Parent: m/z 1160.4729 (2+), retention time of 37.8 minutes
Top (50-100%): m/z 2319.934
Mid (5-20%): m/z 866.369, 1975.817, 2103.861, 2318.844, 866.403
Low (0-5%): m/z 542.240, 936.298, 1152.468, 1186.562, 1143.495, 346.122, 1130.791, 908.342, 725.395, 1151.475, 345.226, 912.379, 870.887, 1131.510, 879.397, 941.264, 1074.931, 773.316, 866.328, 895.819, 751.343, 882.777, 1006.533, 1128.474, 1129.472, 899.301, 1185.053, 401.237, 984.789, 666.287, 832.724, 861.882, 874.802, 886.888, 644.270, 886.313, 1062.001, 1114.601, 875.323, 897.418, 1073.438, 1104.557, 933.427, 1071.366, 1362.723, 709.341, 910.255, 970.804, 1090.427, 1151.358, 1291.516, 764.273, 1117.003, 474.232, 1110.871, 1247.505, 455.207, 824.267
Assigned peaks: y7 at 866.369; y18 at 2103.861; b3 +TDE at 346.122; b5 +PV at 542.240; b7 +C(cam)A at 773.316; b12 at 1291.516; prec-CH4SO 2+ at 1128.474; prec-H2O 2+ at 1151.475; prec at 2319.934
Best hit: TDEPVC(cam)ASDNTTYPSEC(cam)VM(ox)K
Conf.: 90%
Mods: carbamidomethylation on C6, carbamidomethylation on C17 and oxidation on M19; Formula: C93H146N24O39S3; Error: -1.2 ppm; Share of listed intensity explained: 55%; Bond coverage: 6 of 19; Measured neutral mass: 2318.931 Da; Order not shown by the fragments: T1-D2, P4-V5, C6-A7, S8-T12, P14-K20

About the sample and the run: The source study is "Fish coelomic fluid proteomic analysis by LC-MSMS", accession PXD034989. The protease used was trypsin. The data come from timsTOF Pro.